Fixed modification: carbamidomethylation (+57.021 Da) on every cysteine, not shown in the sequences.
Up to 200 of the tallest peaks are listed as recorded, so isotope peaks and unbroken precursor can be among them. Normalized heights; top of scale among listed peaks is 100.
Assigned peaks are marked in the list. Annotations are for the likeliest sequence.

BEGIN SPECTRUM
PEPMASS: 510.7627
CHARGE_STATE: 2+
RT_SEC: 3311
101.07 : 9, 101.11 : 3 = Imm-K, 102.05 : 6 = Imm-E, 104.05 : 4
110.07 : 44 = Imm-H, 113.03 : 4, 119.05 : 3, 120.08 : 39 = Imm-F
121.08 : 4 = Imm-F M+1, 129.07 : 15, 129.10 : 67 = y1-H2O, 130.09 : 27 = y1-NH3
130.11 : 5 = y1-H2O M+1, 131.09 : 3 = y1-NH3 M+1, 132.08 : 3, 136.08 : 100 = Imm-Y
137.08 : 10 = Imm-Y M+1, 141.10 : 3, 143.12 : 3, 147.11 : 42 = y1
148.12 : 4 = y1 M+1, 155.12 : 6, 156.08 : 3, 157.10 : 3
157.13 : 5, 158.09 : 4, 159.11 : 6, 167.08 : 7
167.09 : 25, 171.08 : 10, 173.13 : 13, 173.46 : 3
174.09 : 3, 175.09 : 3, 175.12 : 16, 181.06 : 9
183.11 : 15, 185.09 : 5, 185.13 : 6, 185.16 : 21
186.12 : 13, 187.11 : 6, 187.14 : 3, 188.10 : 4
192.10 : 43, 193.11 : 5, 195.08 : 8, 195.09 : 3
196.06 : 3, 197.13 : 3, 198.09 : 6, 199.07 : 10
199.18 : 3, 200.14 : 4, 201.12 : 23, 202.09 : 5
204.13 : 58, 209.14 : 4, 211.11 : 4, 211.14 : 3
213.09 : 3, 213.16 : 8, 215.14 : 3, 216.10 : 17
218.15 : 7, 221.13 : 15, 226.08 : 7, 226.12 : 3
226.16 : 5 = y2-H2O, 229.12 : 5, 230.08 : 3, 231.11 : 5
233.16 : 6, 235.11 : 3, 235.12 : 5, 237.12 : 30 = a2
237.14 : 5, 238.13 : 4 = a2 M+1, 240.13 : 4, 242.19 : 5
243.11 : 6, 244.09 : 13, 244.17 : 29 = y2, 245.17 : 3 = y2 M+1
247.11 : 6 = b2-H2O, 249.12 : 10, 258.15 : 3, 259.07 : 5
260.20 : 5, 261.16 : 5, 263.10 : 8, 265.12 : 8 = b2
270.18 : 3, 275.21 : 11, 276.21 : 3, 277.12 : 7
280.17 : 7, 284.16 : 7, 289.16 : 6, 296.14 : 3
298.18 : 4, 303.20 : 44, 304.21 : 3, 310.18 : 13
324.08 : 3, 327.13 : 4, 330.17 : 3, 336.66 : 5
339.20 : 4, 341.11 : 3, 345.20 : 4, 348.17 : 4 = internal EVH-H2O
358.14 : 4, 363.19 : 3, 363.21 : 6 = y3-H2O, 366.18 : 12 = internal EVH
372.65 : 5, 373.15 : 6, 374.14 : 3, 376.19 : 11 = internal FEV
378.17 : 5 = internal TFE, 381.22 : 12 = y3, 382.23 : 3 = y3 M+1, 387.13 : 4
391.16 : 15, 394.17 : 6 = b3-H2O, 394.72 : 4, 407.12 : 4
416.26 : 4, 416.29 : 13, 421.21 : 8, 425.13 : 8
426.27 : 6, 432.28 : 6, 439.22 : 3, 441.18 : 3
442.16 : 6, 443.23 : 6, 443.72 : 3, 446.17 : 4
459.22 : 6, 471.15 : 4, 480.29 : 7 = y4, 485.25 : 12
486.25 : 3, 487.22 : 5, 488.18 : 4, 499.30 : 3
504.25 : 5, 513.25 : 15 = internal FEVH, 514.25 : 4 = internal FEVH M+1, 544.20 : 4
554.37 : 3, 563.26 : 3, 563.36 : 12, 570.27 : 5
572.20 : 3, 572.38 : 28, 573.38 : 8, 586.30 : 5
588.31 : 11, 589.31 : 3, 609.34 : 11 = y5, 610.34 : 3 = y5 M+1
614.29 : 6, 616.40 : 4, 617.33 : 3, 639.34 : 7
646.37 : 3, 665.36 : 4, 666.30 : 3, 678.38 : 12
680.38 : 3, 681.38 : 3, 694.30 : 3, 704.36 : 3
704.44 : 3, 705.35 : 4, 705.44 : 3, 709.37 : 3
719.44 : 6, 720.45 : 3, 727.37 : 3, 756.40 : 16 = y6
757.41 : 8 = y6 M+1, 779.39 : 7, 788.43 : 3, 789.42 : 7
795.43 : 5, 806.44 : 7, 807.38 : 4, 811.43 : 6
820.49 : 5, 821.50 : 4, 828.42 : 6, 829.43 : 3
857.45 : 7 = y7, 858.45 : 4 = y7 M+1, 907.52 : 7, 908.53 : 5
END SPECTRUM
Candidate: YTFEVHPK
Estimated confidence: firm, 99%
PTMs: none; Chemical formula: C49H69N11O13; Calculated monoisotopic mass: 1019.5076 Da; Error: +3.1 ppm; Backbone bonds with an ion: 7 of 7; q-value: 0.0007; Protein match: Large ribosomal subunit protein uL23 (rplW, Q8RIF7); Protein's organism: Fusobacterium nucleatum; Precursor neutral mass: 1019.511 Da
Another precursor seems to contribute: TNQDFIVGK, charge 2, m/z 511.27; its peaks: y2 = 204.13; b2 = 216.10; y3 = 303.20; y4 = 416.29; y5 = 563.36; y6 = 678.38; y7 = 806.44

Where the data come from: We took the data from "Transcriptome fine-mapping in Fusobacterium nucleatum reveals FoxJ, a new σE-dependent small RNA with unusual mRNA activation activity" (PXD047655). Species: Fusobacterium nucleatum subsp. nucleatum ATCC 23726. The sample: strain: ATCC 23726; material: cells; genome: NZ_CP028109.1. Proteins were subjected to digestion with trypsin. The peptide ions were fragmented by HCD; the mass spectrometer was Orbitrap Fusion.